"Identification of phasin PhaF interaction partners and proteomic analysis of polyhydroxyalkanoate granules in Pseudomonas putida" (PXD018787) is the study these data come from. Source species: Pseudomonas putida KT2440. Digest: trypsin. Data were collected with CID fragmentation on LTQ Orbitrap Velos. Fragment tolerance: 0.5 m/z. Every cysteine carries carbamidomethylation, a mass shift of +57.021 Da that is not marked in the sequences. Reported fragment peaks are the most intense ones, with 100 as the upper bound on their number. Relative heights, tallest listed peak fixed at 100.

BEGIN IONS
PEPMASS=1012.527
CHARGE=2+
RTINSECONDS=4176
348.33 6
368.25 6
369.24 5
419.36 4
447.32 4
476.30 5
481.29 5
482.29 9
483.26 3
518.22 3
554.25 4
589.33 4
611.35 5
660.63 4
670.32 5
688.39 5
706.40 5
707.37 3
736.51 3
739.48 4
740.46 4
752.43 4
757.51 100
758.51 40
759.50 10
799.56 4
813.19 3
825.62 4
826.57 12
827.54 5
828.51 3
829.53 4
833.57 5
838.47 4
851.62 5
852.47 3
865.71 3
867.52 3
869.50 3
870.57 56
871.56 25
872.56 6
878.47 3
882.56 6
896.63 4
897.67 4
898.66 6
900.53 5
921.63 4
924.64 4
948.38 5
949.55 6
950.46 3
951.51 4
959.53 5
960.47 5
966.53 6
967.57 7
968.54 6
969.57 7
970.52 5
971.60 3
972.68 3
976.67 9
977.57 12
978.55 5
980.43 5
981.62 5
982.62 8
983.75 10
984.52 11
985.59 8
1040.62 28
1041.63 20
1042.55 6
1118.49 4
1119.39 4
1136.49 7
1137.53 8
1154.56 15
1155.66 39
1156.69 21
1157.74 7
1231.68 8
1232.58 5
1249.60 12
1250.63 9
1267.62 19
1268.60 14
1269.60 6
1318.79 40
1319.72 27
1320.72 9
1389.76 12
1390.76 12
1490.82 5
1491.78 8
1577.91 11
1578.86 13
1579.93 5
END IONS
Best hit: FEAVSTAYDGIIPALLTDK 99%
Formula: C93H146N20O30; Monoisotopic mass: 2023.0514 Da; Share of listed intensity explained: 63%; Cleavages seen: 12 of 18; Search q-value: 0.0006; Protein: Amino acid ABC transporter, periplasmic amino acid-binding protein (PP_5024, Q88D05); Position in protein: 75-93; Precursor neutral mass: 2023.039 Da
Annotated peaks:
  476.30 y4+
  589.33 y5+
  757.51 y7+
  870.57 y8+
  983.75 y9+
  1040.62 y10+
  1155.66 y11+
  1318.79 y12+
  1389.76 y13+
  1490.82 y14+
  1577.91 y15+
  348.33 b3+
  447.32 b4+
  706.40 b7+
  869.50 b8+
  984.52 b9+
  1154.56 b11+
  1267.62 b12+
  739.48 y7-H2O+
  740.46 y7-NH3+
  688.39 b7-H2O+
  1136.49 b11-H2O+
  1249.60 b12-H2O+
  419.36 a4+
  758.51 y7+ iso1
  871.56 y8+ iso1
  985.59 b9+ iso1
  1041.63 y10+ iso1
  1156.69 y11+ iso1
  1250.63 b12-H2O+ iso1
  1268.60 b12+ iso1
  1319.72 y12+ iso1
  1390.76 y13+ iso1
  1578.86 y15+ iso1